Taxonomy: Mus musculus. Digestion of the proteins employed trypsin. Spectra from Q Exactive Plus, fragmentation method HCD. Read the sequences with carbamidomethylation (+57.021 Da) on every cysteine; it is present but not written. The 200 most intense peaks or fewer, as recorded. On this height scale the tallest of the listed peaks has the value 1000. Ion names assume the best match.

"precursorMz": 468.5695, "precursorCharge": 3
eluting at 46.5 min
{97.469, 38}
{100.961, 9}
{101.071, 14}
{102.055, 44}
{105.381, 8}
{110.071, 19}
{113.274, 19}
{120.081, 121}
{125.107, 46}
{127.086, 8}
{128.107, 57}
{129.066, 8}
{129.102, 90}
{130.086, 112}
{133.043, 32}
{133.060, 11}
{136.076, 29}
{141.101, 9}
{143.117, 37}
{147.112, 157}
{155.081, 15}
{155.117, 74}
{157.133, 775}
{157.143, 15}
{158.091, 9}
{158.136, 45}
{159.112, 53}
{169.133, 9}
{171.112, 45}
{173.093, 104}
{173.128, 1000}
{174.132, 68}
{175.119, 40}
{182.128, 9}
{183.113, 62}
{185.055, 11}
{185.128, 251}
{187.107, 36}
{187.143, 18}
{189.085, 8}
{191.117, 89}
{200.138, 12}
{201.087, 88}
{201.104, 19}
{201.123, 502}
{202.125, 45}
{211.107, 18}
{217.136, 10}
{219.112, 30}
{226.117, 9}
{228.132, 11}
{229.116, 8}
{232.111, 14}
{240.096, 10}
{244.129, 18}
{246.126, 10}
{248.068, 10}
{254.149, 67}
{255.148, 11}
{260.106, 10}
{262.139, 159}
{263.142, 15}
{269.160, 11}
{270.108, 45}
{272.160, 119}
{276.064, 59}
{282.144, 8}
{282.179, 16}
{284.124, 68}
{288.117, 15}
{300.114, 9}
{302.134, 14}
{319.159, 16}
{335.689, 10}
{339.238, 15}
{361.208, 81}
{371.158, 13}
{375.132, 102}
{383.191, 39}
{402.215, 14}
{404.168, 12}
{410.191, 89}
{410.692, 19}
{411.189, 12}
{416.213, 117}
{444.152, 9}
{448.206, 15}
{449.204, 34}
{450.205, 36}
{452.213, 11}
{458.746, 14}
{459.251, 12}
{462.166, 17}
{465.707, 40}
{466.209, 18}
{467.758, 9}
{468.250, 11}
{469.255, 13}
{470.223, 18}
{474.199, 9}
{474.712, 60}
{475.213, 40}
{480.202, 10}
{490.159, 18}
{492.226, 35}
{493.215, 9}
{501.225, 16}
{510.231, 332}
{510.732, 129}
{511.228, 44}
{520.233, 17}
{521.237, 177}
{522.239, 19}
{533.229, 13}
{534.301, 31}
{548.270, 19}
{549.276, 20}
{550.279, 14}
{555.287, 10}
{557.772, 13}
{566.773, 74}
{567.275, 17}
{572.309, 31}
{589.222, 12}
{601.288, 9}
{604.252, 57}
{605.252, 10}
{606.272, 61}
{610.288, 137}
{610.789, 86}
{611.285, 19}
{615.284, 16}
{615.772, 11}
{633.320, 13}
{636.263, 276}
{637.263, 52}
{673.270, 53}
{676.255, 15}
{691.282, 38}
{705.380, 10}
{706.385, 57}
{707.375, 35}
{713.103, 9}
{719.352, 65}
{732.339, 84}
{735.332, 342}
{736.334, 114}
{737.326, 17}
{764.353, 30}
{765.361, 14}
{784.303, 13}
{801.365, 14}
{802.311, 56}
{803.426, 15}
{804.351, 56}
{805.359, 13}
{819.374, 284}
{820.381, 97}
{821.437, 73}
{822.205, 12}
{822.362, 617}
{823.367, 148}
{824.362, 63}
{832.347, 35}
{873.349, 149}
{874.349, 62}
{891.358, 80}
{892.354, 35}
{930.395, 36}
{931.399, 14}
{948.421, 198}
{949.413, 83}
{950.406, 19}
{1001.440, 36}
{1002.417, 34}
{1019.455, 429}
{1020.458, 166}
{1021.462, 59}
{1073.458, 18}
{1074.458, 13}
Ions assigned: y1 +K = 147.112; y2 +D = 262.139; y3 +G = 319.159; y4 +P = 416.213; y5 +R = 572.309; y6 +C = 732.339; y7 +S = 819.374; y7++ = 410.191; y8 +E = 948.421; y8++ = 474.712; y9 +A = 1019.455; y9++ = 510.231; y10++ +I = 566.773; y11++ +S = 610.288; b2 +AL = 185.128; b3 +S = 272.160; y1-H2O = 129.102; y1-NH3 = 130.086; y2-H2O = 244.129; y3-NH3 = 302.134; y5-NH3 = 555.287; y7-H2O = 801.365; y8-H2O++ = 465.707; y9-H2O = 1001.440; y9-H2O++ = 501.225; y10-H2O++ = 557.772; y11-H2O++ = 601.288; b3-H2O = 254.149; a2 = 157.133; int. PGD = 270.108; int. AES = 288.117; int. SCR = 404.168; E immonium = 102.055; C(cam) immonium = 133.043; a2 13C = 158.136; y2 13C = 263.142; y7++ 13C = 410.692; y8-H2O++ 13C = 466.209; y8++ 13C = 475.213; y9++ 13C = 510.732; y10++ 13C = 567.275; y11++ 13C = 610.789; y11++ 13C2 = 611.285; y7 13C = 820.381; y9 13C = 1020.458; y9 13C2 = 1021.462
Best match: ALSIAESCRPGDK (0.99)
Molecular formula: C57H98N18O21S | Monoisotopic mass: 1402.6875 Da | Matched intensity: 40% | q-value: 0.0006 | Source protein: Succinate dehydrogenase [ubiquinone] flavoprotein subunit, mitochondrial (Sdha, Q8K2B3) | Protein positions: 468-480 | Organism: Mus musculus | Specificity: one end was not made by the enzyme | Stretches of unproven order: A1-L2